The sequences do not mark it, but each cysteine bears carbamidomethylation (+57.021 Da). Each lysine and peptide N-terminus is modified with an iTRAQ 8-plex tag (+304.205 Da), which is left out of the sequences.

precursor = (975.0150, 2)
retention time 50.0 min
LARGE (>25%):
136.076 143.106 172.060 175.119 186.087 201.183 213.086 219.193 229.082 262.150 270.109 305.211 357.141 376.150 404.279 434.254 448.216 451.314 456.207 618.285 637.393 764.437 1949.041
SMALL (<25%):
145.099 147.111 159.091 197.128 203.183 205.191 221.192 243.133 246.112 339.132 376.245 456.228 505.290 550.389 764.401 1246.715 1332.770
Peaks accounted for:
448.22: y4
175.12: y1
136.08: imm. Y
404.28: b1
305.21: whole tag
262.15: y2
Putative peptide: VETVYTYLLDGESR (confidence 90%)
Mods: only the fixed ones
Calculated mass: 1948.0096 Da
Precursor mass error: +3.0 ppm
Explained intensity: 19%
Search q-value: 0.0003
Protein match: Phosphodiesterase (PDE2A, A0ABI7ZMG5)
Residues: 78-91
Organism: Felis catus
Precursor neutral mass: 1948.015 Da

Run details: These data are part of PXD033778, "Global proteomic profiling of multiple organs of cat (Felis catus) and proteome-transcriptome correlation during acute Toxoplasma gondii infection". Sample from Felis catus. Digest: trypsin. Instrument | TripleTOF 5600.